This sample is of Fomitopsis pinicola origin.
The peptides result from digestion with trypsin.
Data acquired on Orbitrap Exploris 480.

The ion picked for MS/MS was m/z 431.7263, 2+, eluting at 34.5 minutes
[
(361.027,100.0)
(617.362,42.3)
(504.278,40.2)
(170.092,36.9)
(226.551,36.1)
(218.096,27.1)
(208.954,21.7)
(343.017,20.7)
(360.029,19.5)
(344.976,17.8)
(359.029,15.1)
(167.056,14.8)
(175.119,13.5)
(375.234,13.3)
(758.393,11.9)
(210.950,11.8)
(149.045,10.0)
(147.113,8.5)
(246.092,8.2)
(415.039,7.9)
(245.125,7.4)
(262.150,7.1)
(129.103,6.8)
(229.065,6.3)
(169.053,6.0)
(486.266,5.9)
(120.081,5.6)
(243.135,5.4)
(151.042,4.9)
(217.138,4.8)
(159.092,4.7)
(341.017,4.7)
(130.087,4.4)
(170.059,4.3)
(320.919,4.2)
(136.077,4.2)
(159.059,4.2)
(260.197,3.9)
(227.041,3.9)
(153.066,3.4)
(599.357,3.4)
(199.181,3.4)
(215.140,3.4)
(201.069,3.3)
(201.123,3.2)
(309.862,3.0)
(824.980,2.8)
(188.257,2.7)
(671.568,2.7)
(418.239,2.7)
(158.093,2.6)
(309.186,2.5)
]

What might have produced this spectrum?
NMIELSR
How sure: 0.99

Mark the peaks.
158.093,y1-NH3
175.119,y1
218.096,a2
229.065,b2-NH3
245.125,y2-NH3
246.092,b2
262.150,y2
309.186,y5²⁺
375.234,y3
486.266,y4-H2O
504.278,y4
599.357,y5-H2O
617.362,y5